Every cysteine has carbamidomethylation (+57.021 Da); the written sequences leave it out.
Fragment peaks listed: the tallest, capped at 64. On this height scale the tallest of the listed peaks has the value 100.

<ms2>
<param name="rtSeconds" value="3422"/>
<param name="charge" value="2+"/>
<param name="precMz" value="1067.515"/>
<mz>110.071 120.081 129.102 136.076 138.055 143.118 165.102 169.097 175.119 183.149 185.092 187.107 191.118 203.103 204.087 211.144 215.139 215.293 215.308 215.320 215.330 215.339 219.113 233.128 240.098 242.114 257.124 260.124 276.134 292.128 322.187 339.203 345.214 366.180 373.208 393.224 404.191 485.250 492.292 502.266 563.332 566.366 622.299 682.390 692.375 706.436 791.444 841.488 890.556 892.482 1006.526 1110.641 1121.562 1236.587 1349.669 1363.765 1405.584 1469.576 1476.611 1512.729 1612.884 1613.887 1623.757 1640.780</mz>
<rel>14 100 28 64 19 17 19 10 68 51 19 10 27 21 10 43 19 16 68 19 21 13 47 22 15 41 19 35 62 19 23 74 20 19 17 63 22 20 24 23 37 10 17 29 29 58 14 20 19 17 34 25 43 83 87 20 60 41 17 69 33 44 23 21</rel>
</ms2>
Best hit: AFFQQYLDDNTVEAVAFR, 0.99
Modified residues: none
Calculated mass: 2133.0167 Da
Intensity explained: 49%
Bond coverage: 16 of 17
Taxon: Homo sapiens
Order not shown by the fragments: A1-F2
Annotated peaks: 120.081 is imm(F); 136.076 is imm(Y); 175.119 is y(1); 191.118 is a(2); 219.113 is b(2); 257.124 is int QQ; 276.134 is int FQ; 292.128 is int QY; 322.187 is y(2); 366.180 is b(3); 393.224 is y(3); 404.191 is int FQQ; 492.292 is y(4); 563.332 is y(5); 622.299 is b(5); 692.375 is y(6); 791.444 is y(7); 892.482 is y(8); 1006.526 is y(9); 1121.562 is y(10); 1236.587 is y(11); 1349.669 is y(12); 1512.729 is y(13); 1623.757 is y(14)-17; 1640.780 is y(14)

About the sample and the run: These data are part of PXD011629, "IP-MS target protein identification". Antibody cross-linked to CNBr-activated Sepharose 4B, pull-down from membrane or nuclear extracts; target band excised from Coomassie-stained SDS-PAGE, in-gel digested; LC-MS/MS on Q Exactive or LTQ Orbitrap Velos. Sample conditions: material: SDS-PAGE gel band of immunoprecipitate; treatment: immunoprecipitation with monoclonal antibody; extract: antibody pull-down, in-gel digest. Enzyme: trypsin. Tandem mass spectra were obtained by HCD.